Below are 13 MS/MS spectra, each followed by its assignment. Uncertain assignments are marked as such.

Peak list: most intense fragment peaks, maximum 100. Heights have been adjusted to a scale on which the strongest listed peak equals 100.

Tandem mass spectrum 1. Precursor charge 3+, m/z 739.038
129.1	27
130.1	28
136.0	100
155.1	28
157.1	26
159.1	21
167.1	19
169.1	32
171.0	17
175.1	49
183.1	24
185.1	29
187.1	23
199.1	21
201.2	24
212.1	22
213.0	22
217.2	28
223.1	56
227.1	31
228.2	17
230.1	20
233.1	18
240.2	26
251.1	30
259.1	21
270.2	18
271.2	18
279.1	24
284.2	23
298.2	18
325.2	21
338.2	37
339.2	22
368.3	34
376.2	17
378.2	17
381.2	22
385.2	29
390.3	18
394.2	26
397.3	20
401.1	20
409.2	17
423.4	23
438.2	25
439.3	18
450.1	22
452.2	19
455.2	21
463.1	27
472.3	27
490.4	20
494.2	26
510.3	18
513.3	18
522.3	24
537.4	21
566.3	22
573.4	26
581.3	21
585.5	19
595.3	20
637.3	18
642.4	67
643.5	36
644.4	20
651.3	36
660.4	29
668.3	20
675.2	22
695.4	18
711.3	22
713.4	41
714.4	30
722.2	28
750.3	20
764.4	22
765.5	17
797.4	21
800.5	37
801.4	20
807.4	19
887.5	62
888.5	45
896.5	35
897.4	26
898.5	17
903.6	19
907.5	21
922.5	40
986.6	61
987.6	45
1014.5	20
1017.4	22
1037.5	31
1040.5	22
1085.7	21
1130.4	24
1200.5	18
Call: SYSTSS(ph)PINIVVSSAGLSPIR (prob. 0.70); else SYSTS(ph)SPINIVVSSAGLSPIR (prob. 0.20)
Positional isomers that this scan does not fully resolve.
Fragment matches for the leading candidate: Y immonium 136.0; y6 642.4; y9 887.5; y10 986.6; a2 223.1; y1 175.1; y9+i 888.5; y10+i 987.6; y7 713.4; y8 800.5; b3 338.2; y6+i 643.5; y3-NH3 368.3; b2 251.1; y3 385.2; y4 472.3; y1-H2O 157.1; b10 1130.4; b9 1017.4; b6-H2O 675.2; y11 1085.7; b6-H3PO4 595.3; y8+i 801.4; y5 585.5; y7-H2O 695.4; y2-H2O 270.2; b2-H2O 233.1

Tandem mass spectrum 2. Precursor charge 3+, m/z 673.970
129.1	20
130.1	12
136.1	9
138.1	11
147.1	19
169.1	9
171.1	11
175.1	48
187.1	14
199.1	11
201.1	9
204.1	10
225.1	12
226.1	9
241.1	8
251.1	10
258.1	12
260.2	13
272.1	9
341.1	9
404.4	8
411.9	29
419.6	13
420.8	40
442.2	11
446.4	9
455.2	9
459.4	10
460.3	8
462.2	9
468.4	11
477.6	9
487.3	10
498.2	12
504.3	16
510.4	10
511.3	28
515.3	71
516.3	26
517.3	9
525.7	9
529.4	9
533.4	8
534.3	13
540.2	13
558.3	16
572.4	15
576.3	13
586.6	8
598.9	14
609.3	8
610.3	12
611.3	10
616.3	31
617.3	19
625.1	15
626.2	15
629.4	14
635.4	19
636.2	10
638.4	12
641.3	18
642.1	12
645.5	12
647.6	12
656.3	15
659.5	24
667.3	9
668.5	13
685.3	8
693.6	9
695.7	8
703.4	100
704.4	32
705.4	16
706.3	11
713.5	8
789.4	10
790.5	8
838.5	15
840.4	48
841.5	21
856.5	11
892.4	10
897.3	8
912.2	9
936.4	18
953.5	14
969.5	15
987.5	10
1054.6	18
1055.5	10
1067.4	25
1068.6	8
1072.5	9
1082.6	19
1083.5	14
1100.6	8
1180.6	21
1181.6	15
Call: VADRS(ph)PTEMLHSTPAGDR (prob. 0.90); else VADRSPT(ph)EMLHSTPAGDR (prob. 0.10)
Positional isomers that this scan does not fully resolve.
Fragment matches for the leading candidate: y7 703.4; y5 515.3; y8 840.4; y1 175.1; y8^2 420.8; y7+i 704.4; y6 616.3; b5-H3PO4 511.3; y5+i 516.3; b9 1067.4; b11^2 659.5; y8+i 841.5; b10 1180.6; b10-H3PO4 1082.6; b8 936.4; b10+i 1181.6; b9-H3PO4 969.5; y9 953.5; b10-H3PO4+i 1083.5; y5-NH3 498.2; b4 442.2; b2 171.1; y9^2 477.6; y2-H2O 272.1; b5 609.3; y7-H2O 685.3; b7^2 404.4; b9+i 1068.6

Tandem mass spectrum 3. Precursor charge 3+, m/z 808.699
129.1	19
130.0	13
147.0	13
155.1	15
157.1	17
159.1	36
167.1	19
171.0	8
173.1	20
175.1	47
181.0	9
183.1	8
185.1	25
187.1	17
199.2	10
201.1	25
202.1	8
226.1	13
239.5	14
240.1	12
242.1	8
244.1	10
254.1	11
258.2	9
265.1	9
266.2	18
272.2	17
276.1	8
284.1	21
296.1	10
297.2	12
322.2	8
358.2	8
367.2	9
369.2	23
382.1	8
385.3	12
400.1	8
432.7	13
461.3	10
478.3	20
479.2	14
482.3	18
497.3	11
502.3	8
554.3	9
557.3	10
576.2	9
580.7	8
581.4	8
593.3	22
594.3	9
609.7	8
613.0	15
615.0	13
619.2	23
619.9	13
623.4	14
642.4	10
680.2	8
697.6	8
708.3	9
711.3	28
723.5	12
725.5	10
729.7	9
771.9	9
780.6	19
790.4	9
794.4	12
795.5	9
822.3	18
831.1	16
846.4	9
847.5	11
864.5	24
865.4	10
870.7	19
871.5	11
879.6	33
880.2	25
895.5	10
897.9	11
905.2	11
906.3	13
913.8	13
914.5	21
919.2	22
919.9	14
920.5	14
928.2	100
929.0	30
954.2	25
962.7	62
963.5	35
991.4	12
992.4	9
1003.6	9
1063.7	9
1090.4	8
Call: LSTTPS(ph)PTNSLHEDGVDDFRR (prob. 0.50); else LSTTPSPT(ph)NSLHEDGVDDFRR (prob. 0.15); else LST(ph)TPSPTNSLHEDGVDDFRR (prob. 0.15); else LSTT(ph)PSPTNSLHEDGVDDFRR (prob. 0.15)
Positional isomers that this scan does not fully resolve.
Fragment matches for the leading candidate: y16^2 or y17-H3PO4^2 962.7; y1 175.1; y15^2 879.6; b2 201.1; y7 864.5; y4 593.3; b3-H2O 284.1; a2 173.1; y3 478.3; y13^2 780.6; b5-H2O 482.3; y1-H2O 157.1; y14^2 831.1; y10^2 623.4; y12^2 or b13^2 723.5; y3-NH3 461.3; y5 708.3; y6-NH3 790.4; y4+i 594.3; y7-H2O 846.4

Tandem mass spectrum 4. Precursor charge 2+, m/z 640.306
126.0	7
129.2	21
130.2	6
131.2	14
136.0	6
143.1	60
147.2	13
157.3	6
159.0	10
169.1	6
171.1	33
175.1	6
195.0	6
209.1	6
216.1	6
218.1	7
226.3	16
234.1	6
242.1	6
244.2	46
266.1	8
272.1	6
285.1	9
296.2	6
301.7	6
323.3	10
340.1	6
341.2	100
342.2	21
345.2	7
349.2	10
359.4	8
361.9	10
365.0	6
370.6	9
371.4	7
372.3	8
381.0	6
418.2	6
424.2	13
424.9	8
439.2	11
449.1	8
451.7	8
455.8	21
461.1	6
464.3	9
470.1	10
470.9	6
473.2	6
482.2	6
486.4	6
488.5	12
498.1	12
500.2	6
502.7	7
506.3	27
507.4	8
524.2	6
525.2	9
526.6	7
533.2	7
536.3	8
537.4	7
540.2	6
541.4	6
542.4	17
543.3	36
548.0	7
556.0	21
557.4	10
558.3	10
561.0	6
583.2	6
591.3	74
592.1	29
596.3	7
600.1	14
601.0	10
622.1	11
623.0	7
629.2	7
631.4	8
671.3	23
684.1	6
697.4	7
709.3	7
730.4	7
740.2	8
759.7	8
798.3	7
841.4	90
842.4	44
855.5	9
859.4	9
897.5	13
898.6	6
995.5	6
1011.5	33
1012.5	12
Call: AVNSTRET(ph)PPK (prob. 0.95)
Fragment matches: y3 341.2; b8-H3PO4 841.4; parent-H3PO4^2 591.3; a2 143.1; y2 244.2; b8-H3PO4+i 842.4; y9-H3PO4 1011.5; b2 171.1; y9-H3PO4^2 506.3; y1-H2O 129.2; y2-H2O 226.3; y8-H3PO4 897.5; y4-H3PO4 424.2; y1 147.2; y9-H3PO4+i 1012.5; y3-H2O 323.3; b3 285.1; b4 372.3; b6 629.2; y6-H3PO4 709.3; y8-H3PO4+i 898.6; b5 473.2; y8 995.5

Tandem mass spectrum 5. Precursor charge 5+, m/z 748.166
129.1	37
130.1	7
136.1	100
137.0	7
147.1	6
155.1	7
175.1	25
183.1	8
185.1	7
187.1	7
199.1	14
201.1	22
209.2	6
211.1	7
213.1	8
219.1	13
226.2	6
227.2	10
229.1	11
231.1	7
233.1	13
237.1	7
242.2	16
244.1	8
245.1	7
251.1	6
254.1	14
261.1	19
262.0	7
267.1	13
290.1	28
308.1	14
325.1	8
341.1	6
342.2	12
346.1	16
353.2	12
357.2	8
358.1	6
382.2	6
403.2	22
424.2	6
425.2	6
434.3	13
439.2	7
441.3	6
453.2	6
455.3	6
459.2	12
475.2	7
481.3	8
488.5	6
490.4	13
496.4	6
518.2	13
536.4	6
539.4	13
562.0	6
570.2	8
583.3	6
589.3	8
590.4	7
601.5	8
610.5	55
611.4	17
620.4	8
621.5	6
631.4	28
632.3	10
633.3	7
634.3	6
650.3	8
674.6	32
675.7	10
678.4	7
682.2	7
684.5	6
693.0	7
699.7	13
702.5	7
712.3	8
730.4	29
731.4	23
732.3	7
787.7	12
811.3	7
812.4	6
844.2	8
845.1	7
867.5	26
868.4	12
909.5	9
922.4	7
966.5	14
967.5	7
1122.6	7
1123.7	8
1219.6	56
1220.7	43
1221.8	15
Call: no confident match

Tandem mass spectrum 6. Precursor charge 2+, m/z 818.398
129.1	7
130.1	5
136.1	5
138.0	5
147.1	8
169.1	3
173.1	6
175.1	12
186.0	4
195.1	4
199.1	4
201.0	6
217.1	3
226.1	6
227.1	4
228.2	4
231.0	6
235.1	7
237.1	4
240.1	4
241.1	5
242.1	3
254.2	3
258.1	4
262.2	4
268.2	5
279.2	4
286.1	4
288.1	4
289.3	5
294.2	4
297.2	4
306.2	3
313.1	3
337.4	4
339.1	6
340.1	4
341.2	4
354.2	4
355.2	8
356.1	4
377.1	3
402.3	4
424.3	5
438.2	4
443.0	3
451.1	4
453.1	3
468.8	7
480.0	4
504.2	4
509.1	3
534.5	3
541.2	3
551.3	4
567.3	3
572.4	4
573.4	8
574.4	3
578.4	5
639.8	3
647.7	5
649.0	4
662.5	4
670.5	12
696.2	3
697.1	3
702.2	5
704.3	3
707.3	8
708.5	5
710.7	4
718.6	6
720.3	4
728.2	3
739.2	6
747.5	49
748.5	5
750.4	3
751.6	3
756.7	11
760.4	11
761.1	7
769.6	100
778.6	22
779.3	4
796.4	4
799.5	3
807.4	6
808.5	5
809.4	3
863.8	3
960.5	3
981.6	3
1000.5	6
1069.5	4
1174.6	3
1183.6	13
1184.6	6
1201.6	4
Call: TPRPGS(ph)AESALSVQR (prob. 0.75); else TPRPGSAES(ph)ALSVQR (prob. 0.10); else TPRPGSAESALS(ph)VQR (prob. 0.10)
Positional isomers that this scan does not fully resolve.
Fragment matches for the leading candidate: parent-H3PO4^2 769.6; b7 747.5; y12-H3PO4 1183.6; y1 175.1; y13-H3PO4^2 670.5; y7 760.4; b3 355.2; b6-H3PO4 578.4; b7+i 748.5; a4 424.3; b2 199.1; y2-NH3 286.1; y3 402.3; y9 960.5

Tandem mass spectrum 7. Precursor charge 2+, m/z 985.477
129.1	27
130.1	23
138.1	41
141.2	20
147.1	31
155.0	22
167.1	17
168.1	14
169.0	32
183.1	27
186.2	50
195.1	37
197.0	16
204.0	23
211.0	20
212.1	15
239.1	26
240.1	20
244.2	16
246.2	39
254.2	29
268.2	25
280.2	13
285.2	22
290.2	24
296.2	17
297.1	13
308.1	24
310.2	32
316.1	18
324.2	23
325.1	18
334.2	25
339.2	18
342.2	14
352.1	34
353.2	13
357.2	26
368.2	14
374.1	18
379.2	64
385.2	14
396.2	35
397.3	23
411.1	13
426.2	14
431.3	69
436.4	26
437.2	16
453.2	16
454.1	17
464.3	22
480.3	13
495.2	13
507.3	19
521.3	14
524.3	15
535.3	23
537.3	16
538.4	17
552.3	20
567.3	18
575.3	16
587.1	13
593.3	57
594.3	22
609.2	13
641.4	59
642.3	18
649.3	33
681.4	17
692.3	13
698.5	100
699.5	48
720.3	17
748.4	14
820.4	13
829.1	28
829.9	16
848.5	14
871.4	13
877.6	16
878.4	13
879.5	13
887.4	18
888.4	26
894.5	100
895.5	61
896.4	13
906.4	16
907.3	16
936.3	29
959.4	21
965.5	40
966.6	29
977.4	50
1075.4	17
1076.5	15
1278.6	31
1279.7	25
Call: none found

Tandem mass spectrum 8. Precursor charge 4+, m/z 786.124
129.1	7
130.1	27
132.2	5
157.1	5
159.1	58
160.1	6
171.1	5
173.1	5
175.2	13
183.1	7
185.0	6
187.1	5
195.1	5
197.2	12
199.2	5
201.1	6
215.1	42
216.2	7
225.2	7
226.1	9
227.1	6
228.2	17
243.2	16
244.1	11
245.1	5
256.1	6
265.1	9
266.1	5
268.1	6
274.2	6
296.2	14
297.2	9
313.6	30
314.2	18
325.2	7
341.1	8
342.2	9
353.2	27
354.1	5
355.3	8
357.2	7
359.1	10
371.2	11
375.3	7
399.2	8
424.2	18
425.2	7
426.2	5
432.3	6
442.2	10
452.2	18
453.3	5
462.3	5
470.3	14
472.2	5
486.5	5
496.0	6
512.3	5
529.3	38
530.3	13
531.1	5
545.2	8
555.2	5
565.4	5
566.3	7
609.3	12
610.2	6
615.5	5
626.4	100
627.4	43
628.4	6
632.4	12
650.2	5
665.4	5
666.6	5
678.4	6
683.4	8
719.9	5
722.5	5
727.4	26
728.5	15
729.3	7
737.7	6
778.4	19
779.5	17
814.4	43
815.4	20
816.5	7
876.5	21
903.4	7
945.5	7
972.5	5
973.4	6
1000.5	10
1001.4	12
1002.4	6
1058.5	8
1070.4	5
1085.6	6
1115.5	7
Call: ELAGVLPQVHGS(ph)WESLNEDWSTPPASVR (prob. 0.75); else ELAGVLPQVHGSWES(ph)LNEDWSTPPASVR (prob. 0.25)
Positional isomers that this scan does not fully resolve.
Fragment matches for the leading candidate: y6 626.4; W immonium 159.1; y8 814.4; y6+i 627.4; a2 215.1; y5 529.3; y6^2 313.6; b4-H2O 353.2; y7 727.4; y8+i 815.4; b5-H2O 452.2; b3 314.2; b2 243.2; y7+i 728.5; b3-H2O 296.2; b5 470.3; y1 175.2; y5+i 530.3; y6-NH3 609.3; b4 371.2; y9 1000.5; y5^2 265.1; b2-H2O 225.2; y4 432.3; y6-NH3+i 610.2; y2 274.2; y5-NH3 512.3; b4-H2O+i 354.1; b5-H2O+i 453.3

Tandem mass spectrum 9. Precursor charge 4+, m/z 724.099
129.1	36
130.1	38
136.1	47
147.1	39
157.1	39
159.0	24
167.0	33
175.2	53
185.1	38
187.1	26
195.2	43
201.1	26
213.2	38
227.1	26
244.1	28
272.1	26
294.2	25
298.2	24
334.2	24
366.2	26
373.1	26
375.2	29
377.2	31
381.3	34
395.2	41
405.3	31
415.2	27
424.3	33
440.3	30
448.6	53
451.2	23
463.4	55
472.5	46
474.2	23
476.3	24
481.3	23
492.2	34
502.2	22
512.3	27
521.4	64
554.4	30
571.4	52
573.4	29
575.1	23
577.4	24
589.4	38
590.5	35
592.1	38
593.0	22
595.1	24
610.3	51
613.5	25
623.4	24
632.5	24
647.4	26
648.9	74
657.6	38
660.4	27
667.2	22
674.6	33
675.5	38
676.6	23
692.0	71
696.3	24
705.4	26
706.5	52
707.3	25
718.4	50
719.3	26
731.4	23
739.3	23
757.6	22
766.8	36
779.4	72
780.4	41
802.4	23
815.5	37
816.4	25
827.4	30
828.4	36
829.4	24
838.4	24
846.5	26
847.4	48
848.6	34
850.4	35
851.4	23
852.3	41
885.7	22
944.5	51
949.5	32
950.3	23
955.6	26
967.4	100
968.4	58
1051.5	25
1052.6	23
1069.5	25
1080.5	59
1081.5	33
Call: EVHDELEDLPSPPPPLSPPPTTS(ph)PHK (prob. 0.70); else EVHDELEDLPSPPPPLSPPPTT(ph)SPHK (prob. 0.15); else EVHDELEDLPSPPPPLSPPPT(ph)TSPHK (prob. 0.10)
Positional isomers that this scan does not fully resolve.
Fragment matches for the leading candidate: b8 967.4; b9 1080.5; b8+i 968.4; b5 610.3; y8 944.5; y13^2 718.4; y7 847.4; b7 852.3; y1 147.1; b10^2 589.4; y15^2 815.5; y14^2 766.8; y1-H2O 129.1; y3 381.3; b9+i 1081.5; y8-H3PO4 846.5; a2 201.1; b3 366.2; b6-H2O 705.4; b4 481.3

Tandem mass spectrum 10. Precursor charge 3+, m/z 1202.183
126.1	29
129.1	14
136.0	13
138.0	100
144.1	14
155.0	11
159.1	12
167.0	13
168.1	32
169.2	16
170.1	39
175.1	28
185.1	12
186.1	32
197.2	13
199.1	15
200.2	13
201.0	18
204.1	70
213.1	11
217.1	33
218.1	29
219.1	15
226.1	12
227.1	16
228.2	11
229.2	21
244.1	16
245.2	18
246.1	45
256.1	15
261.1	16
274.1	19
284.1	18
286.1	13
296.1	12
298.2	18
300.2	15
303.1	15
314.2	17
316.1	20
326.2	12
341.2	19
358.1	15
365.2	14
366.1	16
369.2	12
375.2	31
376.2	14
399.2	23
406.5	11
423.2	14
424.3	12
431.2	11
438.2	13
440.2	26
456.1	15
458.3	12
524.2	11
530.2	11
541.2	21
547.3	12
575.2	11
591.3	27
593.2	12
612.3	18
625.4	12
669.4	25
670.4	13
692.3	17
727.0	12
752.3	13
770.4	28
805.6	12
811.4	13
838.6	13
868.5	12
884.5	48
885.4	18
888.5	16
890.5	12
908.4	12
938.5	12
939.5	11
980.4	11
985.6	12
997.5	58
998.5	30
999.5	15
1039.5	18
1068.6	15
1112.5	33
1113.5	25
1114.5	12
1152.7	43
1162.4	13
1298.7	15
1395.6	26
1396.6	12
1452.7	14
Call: not identified

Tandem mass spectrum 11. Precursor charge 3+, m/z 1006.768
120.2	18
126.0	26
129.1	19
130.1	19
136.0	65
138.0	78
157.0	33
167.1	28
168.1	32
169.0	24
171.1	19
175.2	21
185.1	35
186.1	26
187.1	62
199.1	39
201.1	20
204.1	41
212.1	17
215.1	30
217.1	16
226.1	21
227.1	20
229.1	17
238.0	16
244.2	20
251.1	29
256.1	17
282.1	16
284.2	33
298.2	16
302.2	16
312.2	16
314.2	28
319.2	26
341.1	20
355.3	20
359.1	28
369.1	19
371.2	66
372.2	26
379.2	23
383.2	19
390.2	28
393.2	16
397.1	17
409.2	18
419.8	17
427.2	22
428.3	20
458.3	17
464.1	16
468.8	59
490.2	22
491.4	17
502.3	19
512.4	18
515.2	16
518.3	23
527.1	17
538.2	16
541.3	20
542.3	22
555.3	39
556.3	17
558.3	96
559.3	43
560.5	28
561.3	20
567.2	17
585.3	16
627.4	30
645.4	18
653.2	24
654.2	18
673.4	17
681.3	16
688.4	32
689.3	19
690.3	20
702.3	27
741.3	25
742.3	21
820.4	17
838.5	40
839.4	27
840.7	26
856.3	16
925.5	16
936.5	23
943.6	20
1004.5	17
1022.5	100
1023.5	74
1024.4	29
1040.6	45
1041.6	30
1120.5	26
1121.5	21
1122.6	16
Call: unidentified

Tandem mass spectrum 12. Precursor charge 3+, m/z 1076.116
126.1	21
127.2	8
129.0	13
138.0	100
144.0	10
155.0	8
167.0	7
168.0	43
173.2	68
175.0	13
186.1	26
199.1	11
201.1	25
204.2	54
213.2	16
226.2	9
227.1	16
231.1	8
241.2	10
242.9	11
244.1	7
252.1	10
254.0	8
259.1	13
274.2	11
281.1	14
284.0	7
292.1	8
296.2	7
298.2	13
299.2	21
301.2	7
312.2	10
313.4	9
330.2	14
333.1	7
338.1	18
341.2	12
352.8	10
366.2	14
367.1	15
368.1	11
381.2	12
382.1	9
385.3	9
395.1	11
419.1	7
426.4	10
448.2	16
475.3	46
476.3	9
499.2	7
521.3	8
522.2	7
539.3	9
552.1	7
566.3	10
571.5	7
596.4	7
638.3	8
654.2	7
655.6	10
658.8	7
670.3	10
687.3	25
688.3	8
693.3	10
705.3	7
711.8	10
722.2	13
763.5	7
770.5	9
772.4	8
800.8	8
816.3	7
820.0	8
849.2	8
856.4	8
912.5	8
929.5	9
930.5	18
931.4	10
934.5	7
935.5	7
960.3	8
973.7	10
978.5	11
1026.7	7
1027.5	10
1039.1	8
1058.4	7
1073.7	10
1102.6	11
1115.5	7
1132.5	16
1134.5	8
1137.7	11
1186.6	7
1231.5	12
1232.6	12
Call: TVEEPSNPEASSSTSVT(ph)PDVSDNEPDHYR (prob. 0.55); else TVEEPS(ph)NPEASSSTSVTPDVSDNEPDHYR (prob. 0.10); else TVEEPSNPEASSSTS(ph)VTPDVSDNEPDHYR (prob. 0.10); else TVEEPSNPEAS(ph)SSTSVTPDVSDNEPDHYR (prob. 0.05); else something else (prob. 0.20)
Positional isomers that this scan does not fully resolve.
Fragment matches for the leading candidate: a2 173.2; y3 475.3; y5 687.3; b2 201.1; y2 338.1; y7 930.5; y9 1132.5; b3 330.2; y1 175.0; y10 1231.5; y7+i 931.4; y5-NH3 670.3; b3-H2O 312.2; y8-H2O 1027.5; y20-H3PO4^2 1073.7; y3+i 476.3; b20-H2O^2 1039.1; y7-H2O 912.5; y5+i 688.3; y22-H3PO4^2 1186.6; y9-NH3 1115.5; y6 816.3

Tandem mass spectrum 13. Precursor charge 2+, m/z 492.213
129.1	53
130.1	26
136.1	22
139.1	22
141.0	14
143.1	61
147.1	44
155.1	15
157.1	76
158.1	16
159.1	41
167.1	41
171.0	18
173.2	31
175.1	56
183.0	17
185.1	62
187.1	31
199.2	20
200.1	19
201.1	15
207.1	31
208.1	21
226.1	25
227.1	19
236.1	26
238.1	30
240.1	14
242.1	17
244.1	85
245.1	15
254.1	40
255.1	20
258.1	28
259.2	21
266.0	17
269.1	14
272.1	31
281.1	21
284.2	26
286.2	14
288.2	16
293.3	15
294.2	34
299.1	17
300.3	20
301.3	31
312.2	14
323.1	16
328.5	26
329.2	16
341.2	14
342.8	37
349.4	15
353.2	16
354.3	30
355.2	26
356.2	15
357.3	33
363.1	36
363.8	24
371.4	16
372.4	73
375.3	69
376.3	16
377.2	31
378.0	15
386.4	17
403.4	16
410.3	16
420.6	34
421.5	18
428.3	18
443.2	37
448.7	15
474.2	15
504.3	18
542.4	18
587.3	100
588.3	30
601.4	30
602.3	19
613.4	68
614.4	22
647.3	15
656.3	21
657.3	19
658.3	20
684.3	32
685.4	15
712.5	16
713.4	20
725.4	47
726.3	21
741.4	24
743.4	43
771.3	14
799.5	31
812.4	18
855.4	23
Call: AASS(ph)PDSLR (prob. 0.95); else AAS(ph)SPDSLR (prob. 0.05)
Positional isomers that this scan does not fully resolve.
Fragment matches for the leading candidate: y5 587.3; y1-H2O 157.1; y3 375.3; b2 143.1; y1 175.1; y7-H3PO4 743.4; parent-H3PO4^2 443.2; y5^2 294.2; y5+i 588.3; y6-H3PO4 656.3; b4-H3PO4 299.1; y3+i 376.3; y2 288.2

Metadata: Organism: Mus musculus. The data come from Orbitrap Fusion Lumos. Low-resolution MS/MS; allow 0.5 m/z on fragment masses.